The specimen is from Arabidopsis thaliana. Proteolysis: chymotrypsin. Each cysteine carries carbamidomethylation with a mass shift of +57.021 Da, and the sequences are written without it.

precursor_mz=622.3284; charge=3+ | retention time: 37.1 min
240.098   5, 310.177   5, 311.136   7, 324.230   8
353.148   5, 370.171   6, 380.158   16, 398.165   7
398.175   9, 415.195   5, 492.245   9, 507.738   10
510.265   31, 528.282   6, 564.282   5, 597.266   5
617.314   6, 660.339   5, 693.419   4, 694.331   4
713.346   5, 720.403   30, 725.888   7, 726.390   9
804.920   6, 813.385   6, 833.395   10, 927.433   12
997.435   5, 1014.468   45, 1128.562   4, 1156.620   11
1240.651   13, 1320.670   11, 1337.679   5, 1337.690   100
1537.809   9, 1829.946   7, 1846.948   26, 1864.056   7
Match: QQASLPLLSNTNCKKY
Chance of being right: 0.99
Formula: C80H133N23O26S; Calculated mass: 1863.9513 Da; Share of listed intensity explained: 71%; Organism: Bos taurus
Fragment ions:
310.177 y2 +KY
813.385 y6
927.433 y7 +N
1014.468 y8 +S
507.738 y8++
564.282 y9++ +L
1240.651 y10 +L
1337.690 y11 +P
725.888 y12++ +L
1537.809 y13 +S
804.920 y14++ +A
415.195 b4
528.282 b5 +L
997.435 y8-NH3
1320.670 y11-NH3
660.339 y11-H2O++
240.098 b2-NH3
311.136 b3-NH3
398.165 b4-NH3
510.265 b5-H2O
720.403 b7-H2O
324.230 int. LPL
726.390 y12++ isotope